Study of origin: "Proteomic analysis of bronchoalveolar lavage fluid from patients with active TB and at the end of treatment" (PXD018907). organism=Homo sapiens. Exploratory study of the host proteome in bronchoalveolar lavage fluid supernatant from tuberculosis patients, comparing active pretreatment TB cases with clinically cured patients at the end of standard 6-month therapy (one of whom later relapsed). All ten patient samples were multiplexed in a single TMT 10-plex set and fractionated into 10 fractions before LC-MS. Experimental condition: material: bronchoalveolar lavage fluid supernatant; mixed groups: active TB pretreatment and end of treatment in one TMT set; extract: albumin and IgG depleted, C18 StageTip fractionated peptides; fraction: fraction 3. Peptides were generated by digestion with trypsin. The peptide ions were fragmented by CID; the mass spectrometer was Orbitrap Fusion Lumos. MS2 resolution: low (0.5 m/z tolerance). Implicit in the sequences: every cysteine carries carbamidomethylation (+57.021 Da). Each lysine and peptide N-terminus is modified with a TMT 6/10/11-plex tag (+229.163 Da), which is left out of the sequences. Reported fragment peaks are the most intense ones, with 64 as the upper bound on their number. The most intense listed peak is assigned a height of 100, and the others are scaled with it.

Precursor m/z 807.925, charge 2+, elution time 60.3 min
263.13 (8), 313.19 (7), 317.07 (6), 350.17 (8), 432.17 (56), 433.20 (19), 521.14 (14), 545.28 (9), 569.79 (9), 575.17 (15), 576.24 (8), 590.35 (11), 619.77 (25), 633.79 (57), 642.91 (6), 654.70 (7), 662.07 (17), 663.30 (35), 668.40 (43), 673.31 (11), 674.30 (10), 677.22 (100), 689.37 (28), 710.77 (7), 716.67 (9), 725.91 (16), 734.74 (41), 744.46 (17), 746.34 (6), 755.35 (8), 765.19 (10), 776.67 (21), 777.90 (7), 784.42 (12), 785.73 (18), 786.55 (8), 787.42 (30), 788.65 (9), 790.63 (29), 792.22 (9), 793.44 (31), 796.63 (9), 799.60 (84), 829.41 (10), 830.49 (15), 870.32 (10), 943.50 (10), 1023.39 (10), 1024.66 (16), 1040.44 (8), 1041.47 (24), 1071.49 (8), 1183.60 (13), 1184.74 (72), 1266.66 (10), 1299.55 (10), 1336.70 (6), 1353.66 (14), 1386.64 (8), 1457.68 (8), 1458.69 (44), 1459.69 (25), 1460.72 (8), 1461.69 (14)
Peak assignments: 263.13 -> y2 +PF; 350.17 -> y3 +S; 575.17 -> y5 +PQ; 689.37 -> y6 +N; 1183.60 -> y10; 317.07 -> b1 +S; 432.17 -> b2 +D; 545.28 -> b3 +L; 673.31 -> b4 +Q; 829.41 -> b5 +R; 1040.44 -> b7 +PN; 633.79 -> b9(2+) +PQ; 677.22 -> b10(2+) +S; 1023.39 -> b7-NH3; 433.20 -> b2+i; 576.24 -> y5+i
Hits:
1. SDLQRPNPQSPF (0.99)
Molecular formula: C68[13C]4H112N19[15N]O22; Monoisotopic mass: 1613.8365 Da; Cleavages seen: 9 of 11; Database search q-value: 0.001; Precursor neutral mass: 1613.835 Da; Order taken from the database: P8-Q9, P11-F12